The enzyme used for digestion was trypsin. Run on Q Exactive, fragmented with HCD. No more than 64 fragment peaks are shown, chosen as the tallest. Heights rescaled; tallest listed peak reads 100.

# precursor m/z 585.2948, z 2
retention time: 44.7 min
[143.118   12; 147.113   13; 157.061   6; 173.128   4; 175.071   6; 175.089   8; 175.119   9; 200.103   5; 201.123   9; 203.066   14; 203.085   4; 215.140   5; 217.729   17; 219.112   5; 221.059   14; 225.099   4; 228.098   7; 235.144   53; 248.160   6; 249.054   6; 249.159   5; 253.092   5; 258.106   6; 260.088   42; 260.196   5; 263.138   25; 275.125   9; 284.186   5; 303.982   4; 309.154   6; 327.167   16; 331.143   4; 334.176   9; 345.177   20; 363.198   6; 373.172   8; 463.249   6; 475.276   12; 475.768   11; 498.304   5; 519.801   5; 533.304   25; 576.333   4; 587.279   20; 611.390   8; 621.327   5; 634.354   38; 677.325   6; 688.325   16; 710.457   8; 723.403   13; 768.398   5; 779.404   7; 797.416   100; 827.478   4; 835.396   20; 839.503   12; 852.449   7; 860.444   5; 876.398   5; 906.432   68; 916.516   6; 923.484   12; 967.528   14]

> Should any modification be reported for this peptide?
No modifications to list.

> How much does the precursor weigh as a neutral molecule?
Evaluating 2 × (m/z − 1.00728) gives 1168.575 Da.

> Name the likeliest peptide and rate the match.
  SDGIYTGLSTR (99%)

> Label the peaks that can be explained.
y1 = 175.119, y3 = 363.198, y5 = 533.304, y6 = 634.354, y7 = 797.416, y9 = 967.528, b2 = 203.066, b3 = 260.088, b4 = 373.172, y7-H2O = 779.404, a2 = 175.071, a4 = 345.177, internal-GIY = 334.176